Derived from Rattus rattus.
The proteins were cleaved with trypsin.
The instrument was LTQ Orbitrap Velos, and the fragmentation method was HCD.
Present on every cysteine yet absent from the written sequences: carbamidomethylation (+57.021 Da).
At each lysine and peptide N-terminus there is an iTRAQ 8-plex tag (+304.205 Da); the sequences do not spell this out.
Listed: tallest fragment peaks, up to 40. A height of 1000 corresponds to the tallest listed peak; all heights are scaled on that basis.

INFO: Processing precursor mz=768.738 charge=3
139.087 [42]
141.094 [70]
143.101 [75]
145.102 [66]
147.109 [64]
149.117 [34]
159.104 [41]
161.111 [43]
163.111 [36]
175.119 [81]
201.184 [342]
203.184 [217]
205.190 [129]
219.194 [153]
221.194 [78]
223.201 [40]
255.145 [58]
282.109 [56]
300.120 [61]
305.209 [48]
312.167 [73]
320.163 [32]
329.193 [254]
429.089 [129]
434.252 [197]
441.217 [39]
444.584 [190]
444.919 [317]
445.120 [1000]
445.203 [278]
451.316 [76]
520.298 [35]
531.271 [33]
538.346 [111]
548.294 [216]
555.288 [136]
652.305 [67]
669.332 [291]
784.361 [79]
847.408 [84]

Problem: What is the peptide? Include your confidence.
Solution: {"ENPSDLQKDNPEGPR": "99%"}

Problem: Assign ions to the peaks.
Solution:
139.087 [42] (?)
141.094 [70] (?)
143.101 [75] (?)
145.102 [66] (?)
147.109 [64] (?)
149.117 [34] (?)
159.104 [41] (?)
161.111 [43] (?)
163.111 [36] (?)
175.119 [81] (y1)
201.184 [342] (?)
203.184 [217] (?)
205.190 [129] (?)
219.194 [153] (?)
221.194 [78] (?)
223.201 [40] (?)
255.145 [58] (y2-17)
282.109 [56] (internal-PSD-18)
300.120 [61] (internal-PSD)
305.209 [48] (cleaved tag)
312.167 [73] (y3-17)
320.163 [32] (?)
329.193 [254] (y3)
429.089 [129] (?)
434.252 [197] (b1)
441.217 [39] (?)
444.584 [190] (?)
444.919 [317] (?)
445.120 [1000] (?)
445.203 [278] (?)
451.316 [76] (?)
520.298 [35] (a2)
531.271 [33] (b2-17)
538.346 [111] (?)
548.294 [216] (b2)
555.288 [136] (y5)
652.305 [67] (y6-17)
669.332 [291] (y6)
784.361 [79] (y7)
847.408 [84] (b5)

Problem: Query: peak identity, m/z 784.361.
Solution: The peak at m/z 784.361 is assigned to y7, which represents the last 7 residues (DNPEGPR), charge 1+.

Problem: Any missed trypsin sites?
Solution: No cut occurred after K8, so the count is 1.

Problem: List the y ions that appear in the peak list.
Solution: y1, y3, y5, y6 and y7.

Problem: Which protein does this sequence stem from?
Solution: MIA SH3 domain ER export factor 3 (Mia3, A0ABK0LMS4, Rattus norvegicus), residues 835 to 849; number of other genes with the same peptide: 1.